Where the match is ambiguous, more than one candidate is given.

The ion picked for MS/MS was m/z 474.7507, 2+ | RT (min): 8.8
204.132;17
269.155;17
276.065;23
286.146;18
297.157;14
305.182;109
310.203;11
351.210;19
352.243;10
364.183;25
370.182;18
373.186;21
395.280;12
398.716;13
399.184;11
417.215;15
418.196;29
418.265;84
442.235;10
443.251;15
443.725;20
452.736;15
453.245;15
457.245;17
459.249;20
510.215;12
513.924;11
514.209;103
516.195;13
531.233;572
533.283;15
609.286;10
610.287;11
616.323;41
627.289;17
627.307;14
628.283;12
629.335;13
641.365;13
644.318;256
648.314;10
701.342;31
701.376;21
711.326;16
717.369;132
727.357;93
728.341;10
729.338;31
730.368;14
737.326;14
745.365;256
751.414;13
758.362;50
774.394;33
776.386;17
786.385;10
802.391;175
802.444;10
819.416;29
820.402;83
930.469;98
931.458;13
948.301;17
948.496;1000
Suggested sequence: RVC(cam)DLTGK (confidence 0.99)
Mods: carbamidomethylation on C3; Molecular formula: C38H69N13O13S; Monoisotopic mass: 947.4859 Da; Precursor error: +1.0 ppm; Matched intensity: 77%; Protein: Large ribosomal subunit protein bL28 (rpmB, A5F9Z1); Location: 3-10; Species: Flavobacterium johnsoniae; Neutral mass: 947.487 Da
Peak labels: 204.13 is y2, 305.18 is y3, 418.27 is y4, 531.23 is b4, 644.32 is b5, 745.37 is b6, 373.19 is b6^2+, 802.39 is b7, 399.18 is b3-NH3, 514.21 is b4-NH3, 627.29 is b5-NH3, 727.36 is b6-H2O, 728.34 is b6-NH3, 364.18 is b6-H2O^2+, 616.32 is a5, 717.37 is a6, 774.39 is a7, 948.50 is p, 276.07 is int C(cam)D

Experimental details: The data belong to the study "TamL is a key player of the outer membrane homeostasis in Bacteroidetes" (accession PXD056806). The sample was prepared from Flavobacterium johnsoniae. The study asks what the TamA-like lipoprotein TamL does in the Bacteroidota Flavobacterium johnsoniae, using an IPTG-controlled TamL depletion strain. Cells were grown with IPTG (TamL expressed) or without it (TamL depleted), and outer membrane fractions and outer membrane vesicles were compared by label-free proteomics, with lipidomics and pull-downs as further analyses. Sample details: medium: CYE medium. Enzymatic digestion was performed using trypsin. The measurements were made on timsTOF Pro.